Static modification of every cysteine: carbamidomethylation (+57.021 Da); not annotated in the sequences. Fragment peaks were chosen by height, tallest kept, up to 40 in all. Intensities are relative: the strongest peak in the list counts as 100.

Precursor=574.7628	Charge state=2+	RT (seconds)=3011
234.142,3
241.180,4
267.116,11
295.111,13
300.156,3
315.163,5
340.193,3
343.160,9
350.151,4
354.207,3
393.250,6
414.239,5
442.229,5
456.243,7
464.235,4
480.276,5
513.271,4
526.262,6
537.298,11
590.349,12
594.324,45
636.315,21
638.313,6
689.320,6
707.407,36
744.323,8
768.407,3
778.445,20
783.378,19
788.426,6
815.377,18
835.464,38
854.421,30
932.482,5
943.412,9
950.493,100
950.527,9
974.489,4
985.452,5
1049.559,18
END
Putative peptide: YMAFATSAMR
Assignment confidence: 99%
Elemental formula: C50H77N13O14S2
Precursor error: -3.8 ppm
Intensity explained: 20%
Bond coverage: 5 of 9
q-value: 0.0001
Marked peaks:
* 267.116 = a2+
* 295.111 = b2+
* 464.235 = y4+
* 636.315 = y6+
* 783.378 = y7+
* 854.421 = y8+
* 985.452 = y9+
Further peaks fit a co-eluting peptide: VVDGALGGSFVK (2+, m/z 574.82): y3+ 393.250, b5+ 442.229, y6+ 594.324, y7+ 707.407, y8+ 778.445, y9+ 835.464, y10+ 950.493, y11+ 1049.559

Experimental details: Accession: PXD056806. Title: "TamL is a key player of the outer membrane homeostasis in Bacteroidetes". The sample was obtained from Flavobacterium johnsoniae. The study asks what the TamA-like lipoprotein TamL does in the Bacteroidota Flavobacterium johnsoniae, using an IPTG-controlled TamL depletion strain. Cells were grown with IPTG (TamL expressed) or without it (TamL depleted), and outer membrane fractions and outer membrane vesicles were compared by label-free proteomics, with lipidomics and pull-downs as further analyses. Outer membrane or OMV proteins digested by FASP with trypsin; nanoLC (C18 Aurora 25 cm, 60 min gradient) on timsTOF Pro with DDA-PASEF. Experimental condition: medium: CYE medium. The protein sample was treated with trypsin for digestion. The instrument was timsTOF Pro.